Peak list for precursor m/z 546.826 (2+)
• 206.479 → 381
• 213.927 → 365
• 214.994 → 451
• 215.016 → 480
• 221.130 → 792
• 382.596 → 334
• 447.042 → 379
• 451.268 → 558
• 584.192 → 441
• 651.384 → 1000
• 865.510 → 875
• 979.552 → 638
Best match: LNTLK[Lactyl]LYR [75%]
Peak labels: {"651.38": "y4+", "865.51": "y6+", "979.55": "y7+", "451.27": "y3+"}

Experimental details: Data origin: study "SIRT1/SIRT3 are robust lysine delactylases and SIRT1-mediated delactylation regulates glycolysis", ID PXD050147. The sample originates from Homo sapiens. Sample conditions: strain: HepG2; material: cells; health: hepatoblastoma; genotype: wild type; extract: lysine lactylation peptide enrichment (pan anti-Kla). Protein digestion was performed with trypsin. Run on Q Exactive HF, fragmented with HCD.